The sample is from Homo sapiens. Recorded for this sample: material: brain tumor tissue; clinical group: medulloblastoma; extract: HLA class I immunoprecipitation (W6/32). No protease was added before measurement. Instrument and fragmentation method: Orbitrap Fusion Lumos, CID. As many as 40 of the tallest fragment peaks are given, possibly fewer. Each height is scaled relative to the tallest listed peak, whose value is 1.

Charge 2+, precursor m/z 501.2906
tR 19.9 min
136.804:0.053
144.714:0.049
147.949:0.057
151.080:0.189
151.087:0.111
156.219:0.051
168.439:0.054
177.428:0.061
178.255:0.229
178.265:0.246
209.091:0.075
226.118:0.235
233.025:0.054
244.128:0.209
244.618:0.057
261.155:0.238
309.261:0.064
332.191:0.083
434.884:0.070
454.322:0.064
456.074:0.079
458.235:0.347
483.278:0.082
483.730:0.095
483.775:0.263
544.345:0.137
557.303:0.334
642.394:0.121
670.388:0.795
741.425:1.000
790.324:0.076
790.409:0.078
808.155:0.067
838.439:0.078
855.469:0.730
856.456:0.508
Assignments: 261.16 = y2 +NK | 332.19 = y3 +A | 544.35 = y5 +VL | 458.24 = b4 | 557.30 = b5 +V | 670.39 = b6 +L | 741.43 = b7 +A | 855.47 = b8 +N | 244.13 = y2-NH3 | 838.44 = b8-NH3 | 642.39 = a6
Leading candidate: RTAEVLANK (very high)
Modified residues: none
Calculated mass: 1000.5665 Da
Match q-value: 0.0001
Neutral mass: 1000.567 Da
Order not fixed by the main ion series: R1-E4